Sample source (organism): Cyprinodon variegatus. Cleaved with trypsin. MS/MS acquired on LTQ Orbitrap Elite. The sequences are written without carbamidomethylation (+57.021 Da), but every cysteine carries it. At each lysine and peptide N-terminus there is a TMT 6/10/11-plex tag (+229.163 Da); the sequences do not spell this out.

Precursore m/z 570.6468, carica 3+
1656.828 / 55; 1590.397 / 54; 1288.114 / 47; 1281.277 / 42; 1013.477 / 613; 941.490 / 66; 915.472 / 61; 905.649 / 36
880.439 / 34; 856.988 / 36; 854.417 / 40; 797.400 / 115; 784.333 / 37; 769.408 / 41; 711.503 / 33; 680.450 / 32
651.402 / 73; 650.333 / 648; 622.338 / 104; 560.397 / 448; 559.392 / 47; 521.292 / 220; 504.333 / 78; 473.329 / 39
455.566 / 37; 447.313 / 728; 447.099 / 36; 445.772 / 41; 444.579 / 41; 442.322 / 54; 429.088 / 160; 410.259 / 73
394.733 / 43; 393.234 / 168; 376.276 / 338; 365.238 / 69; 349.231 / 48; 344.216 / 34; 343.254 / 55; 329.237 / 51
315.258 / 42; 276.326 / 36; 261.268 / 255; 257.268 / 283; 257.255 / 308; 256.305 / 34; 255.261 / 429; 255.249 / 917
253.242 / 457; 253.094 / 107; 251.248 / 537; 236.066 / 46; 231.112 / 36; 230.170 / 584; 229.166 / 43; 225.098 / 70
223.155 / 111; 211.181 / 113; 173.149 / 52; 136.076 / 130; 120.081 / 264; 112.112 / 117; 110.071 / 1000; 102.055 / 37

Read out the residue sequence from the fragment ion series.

The precursor's neutral mass is 1708.919 Da, given m/z 570.6468 and charge 3+.

y series, read from the C-terminus, beginning at water plus a proton (19.018):
y1 376.276: +357.258 = K(+229.16)
y2 447.313: +71.037 = A
y3 560.397: +113.084 = L/I
Whole peptide (MH+) minus the last y ion: 1149.53 = a gap that this step does not resolve

The b ions, taken from the N-terminus, build up from a proton (1.007):
b1 393.234: +392.227 = Y with the terminal +229.16
b2 521.292: +128.058 = Q
b3 650.333: +129.041 = E
b4 797.400: +147.067 = F
b6 1013.477: +216.077 = possibly D + T, or E + S

Between the cleavages of b 1013.477 and y 560.397, by the precursor mass: 137.06 = H

Sequence with mass gaps: YQEF[gap 216.077]HLAK. L stands for leucine or isoleucine, which have the same mass.

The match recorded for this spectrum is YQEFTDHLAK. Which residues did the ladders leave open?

The gap of 216.077 is TD, calculated 216.075.
The peptide's calculated mass is 1708.919 Da.

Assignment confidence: 99%
Peak annotations: 110.071 = immonium H; 447.313 = y2; 650.333 = b3; 1013.477 = b6; 230.170 = cleaved tag; 560.397 = y3; 376.276 = y1; 120.081 = immonium F; 521.292 = b2; 393.234 = b1; 136.076 = immonium Y; 797.400 = b4; 253.094 = int(DH); 622.338 = a3; 225.098 = int(DH-CO); 365.238 = a1; 349.231 = y4²⁺; 769.408 = a4; 102.055 = immonium E; 880.439 = b5-H2O